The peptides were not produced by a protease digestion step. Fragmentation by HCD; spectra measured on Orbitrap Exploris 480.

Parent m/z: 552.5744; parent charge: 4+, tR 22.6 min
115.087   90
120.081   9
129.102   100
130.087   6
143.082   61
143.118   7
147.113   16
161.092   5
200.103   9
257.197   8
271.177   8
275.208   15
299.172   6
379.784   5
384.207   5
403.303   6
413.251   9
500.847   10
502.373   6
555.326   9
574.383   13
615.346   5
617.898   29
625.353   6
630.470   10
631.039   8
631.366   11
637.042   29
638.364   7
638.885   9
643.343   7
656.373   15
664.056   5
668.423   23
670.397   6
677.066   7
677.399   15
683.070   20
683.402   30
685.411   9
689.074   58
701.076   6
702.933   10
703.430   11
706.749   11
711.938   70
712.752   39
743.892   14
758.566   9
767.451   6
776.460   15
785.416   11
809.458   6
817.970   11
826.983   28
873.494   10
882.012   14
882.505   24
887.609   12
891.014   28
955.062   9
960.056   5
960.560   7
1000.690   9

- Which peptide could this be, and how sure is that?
  AAGVKQTESTSFLEKKVKKK
Confidence: 0.99
Other contenders: -

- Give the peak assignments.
  y(1)-H2O = 129.102 | a(2) = 115.087 | y(12)^2 = 711.938 | b(2) = 143.082 | y(18)^3 = 689.074 | y(19)^3 = 712.752 | y(10)^2 = 617.898 | y(16)^3 = 637.042 | y(14)^2 = 826.983 | y(15)^2 = 891.014 | y(15)-NH3^2 = 882.505 | y(11)^2 = 668.423 | y(1) = 147.113 | y(13)^2 = 776.460 | b(7) = 656.373 | y(2) = 275.208 | y(15)-H2O^2 = 882.012 | y(9)^2 = 574.383 | y(7) = 887.609 | y(12)-NH3^2 = 703.430 | b(8) = 785.416 | y(12)-H2O^2 = 702.933 | y(5) = 630.470 | y(8)^2 = 500.847 | b(6) = 555.326 | imm(F) = 120.081 | b(3) = 200.103 | y(6) = 758.566 | y(8) = 1000.690 | y(16)^2 = 955.062 | internal GVKQ = 413.251 | a(4) = 271.177 | y(2)-H2O = 257.197 | b(7)-H2O = 638.364 | y(13)-H2O^2 = 767.451 | y(3) = 403.303 | y(1)-NH3 = 130.087 | b(4) = 299.172 | y(4) = 502.373 | y(6)^2 = 379.784 | b(8)-H2O^2 = 384.207

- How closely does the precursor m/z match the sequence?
  Calculated m/z 552.5744 implies an error of 0.0 ppm.

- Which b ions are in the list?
  b2, b3, b4, b6, b7 and b8.

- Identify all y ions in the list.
  y1, y2, y3, y4, y5, y6, y7, y8, y9, y10, y11, y12, y13, y14, y15, y16, y18 and y19.